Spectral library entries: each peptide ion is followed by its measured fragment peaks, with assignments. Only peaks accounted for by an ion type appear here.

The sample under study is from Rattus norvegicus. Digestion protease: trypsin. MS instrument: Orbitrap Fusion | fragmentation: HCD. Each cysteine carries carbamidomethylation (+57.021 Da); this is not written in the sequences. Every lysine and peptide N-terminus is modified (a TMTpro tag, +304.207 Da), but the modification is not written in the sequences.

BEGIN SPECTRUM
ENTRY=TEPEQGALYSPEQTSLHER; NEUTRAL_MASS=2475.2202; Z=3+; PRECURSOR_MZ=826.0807
136.076/266 imm. Y
158.092/31 y1-NH3
175.119/113 y1
185.092/36 int(SP)
186.087/105 int(QG)
199.108/124 int(EP-CO)
209.092/30 int(EP-H2O)
223.108/30 int(YS-CO)
227.103/229 int(EP)
251.103/43 int(YS)
257.124/52 int(QGA)
267.109/35 int(HE)
304.161/68 y2
305.214/44 tag ion
337.150/46 int(PEQ-H2O)
355.161/250 int(PEQ)
406.262/178 b1
412.182/87 int(PEQG)
424.194/54 y3-NH3
441.220/93 y3
483.219/33 int(PEQGA)
507.310/40 a2
517.293/82 b2-H2O
535.304/1000 b2
554.304/56 y4
641.336/122 y5
733.405/45 a4
742.384/149 y6
761.400/309 b4
852.430/41 y7-H2O
853.412/43 y7-NH3
870.442/152 y7
889.459/61 b5
946.479/121 b6
989.520/50 a7
999.486/78 y8
1017.516/243 b7
1079.515/29 y9-NH3
1096.537/396 y9
1130.602/45 b8
1183.569/215 y10
1346.633/141 y11
END SPECTRUM
Estimated confidence: 99%

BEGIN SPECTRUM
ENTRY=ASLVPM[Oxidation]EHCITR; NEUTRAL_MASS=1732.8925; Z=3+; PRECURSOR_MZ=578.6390
158.092/125 y1-NH3
175.119/421 y1
245.095/144 int(PM[Oxidation])
249.098/78 int(EH-H2O)
259.140/60 y2-NH3
267.109/53 int(EH)
274.121/62 int(CI)
276.166/79 y2
298.096/77 int(HC)
305.214/447 tag ion
343.674/119 y5 2+
348.256/92 a1
376.251/432 b1
389.250/101 y3
435.289/63 a2
445.273/266 b2-H2O
449.713/132 y7-CH4SO 2+
463.283/931 b2
481.711/60 y7 2+
498.240/178 y8-CH4SO 2+
530.239/99 y8 2+
548.373/316 a3
549.281/345 y4
558.356/295 b3-H2O
576.367/1000 b3
647.441/82 a4
675.436/381 b4
686.340/395 y5
815.384/280 y6
898.422/166 y7-CH4SO
995.470/536 y8-CH4SO
END SPECTRUM
Estimated confidence: 99%